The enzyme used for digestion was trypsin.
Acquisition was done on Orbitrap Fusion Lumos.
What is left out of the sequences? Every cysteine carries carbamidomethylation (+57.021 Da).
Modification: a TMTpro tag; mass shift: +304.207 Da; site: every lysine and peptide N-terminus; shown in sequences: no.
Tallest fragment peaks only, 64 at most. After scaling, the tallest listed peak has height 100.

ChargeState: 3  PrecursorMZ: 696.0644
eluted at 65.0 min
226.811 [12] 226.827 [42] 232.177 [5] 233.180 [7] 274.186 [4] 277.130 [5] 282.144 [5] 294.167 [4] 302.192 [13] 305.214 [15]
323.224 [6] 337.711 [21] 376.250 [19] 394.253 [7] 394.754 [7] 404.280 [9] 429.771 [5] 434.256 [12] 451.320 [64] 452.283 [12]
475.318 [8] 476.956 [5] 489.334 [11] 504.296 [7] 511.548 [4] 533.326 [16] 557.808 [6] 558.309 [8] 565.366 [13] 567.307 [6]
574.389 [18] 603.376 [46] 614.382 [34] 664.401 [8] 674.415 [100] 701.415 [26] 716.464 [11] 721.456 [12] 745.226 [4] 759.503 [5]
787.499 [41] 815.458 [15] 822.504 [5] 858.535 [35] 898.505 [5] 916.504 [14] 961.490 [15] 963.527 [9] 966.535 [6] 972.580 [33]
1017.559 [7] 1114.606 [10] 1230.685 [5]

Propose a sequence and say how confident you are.
AINALANPTTNSYK
Confidence in the match: 99%
Alternative assignments: none

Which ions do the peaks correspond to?
cleaved tag (305.214) | b1 (376.250) | y1 (451.320) | b2 (489.334) | y7^2 (557.808) | b3 (603.376) | y2 (614.382) | b4 (674.415) | y3 (701.415) | a5 (759.503) | b5 (787.499) | y4 (815.458) | b6 (858.535) | y5 (916.504) | b7 (972.580) | y6 (1017.559) | y7 (1114.606)

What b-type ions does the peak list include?
b1, b2, b3, b4, b5, b6 and b7.